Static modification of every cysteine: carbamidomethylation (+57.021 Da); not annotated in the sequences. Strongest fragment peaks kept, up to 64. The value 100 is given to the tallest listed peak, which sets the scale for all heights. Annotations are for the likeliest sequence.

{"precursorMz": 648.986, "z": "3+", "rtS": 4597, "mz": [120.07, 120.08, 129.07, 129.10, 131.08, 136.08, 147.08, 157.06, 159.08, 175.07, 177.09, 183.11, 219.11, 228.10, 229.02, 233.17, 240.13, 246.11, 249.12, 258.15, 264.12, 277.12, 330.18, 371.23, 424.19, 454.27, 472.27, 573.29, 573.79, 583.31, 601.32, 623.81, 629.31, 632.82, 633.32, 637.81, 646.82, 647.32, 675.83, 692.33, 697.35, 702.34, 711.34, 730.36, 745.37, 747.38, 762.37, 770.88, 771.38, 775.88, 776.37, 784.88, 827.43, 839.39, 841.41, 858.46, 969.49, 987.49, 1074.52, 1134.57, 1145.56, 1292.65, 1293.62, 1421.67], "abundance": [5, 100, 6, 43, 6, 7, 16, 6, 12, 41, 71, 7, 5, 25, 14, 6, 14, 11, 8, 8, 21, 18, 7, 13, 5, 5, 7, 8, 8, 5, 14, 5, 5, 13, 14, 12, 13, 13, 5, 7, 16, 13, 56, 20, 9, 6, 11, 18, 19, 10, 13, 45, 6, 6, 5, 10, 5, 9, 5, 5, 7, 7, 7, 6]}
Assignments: 120.08 = Imm-F | 147.08 = internal-SS-CO | 157.06 = internal-SS-H2O | 159.08 = y2-H2O | 175.07 = internal-SS | 177.09 = y2 | 219.11 = internal-AF | 240.13 = b2-H2O | 246.11 = y3-H2O | 249.12 = internal-FE-CO | 258.15 = b2 | 264.12 = y3 | 277.12 = internal-FE | 371.23 = b3 | 424.19 = internal-FEF | 454.27 = b4-H2O | 472.27 = b4 | 573.29 = b10++ | 573.79 = b10++ 13C | 583.31 = b5-H2O | 601.32 = b5 | 637.81 = b11-H2O++ | 646.82 = b11++ | 647.32 = b11++ 13C | 702.34 = b12-H2O++ | 711.34 = b12++ | 730.36 = b6 | 775.88 = b13-H2O++ | 776.37 = b13-NH3++ | 784.88 = b13++ | 841.41 = b14++ | 858.46 = b7 | 969.49 = b8-H2O | 987.49 = b8 | 1074.52 = b9 | 1145.56 = b10 | 1292.65 = b11 | 1421.67 = b12
Match: KELTEEKESAFEFLSSA, 99%
PTMs: none
Molecular formula: C86H133N19O32
Intensity explained: 70%
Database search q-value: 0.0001
Precursor neutral mass: 1943.936 Da

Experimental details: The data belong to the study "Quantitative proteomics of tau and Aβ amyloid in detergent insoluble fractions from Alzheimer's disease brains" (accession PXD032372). Organism(s): Homo sapiens. Conditions of this sample: material: frontal cortex; clinical group: Alzheimer's disease. The protease used was Lys-N. Recorded with HCD fragmentation (instrument: Orbitrap Eclipse).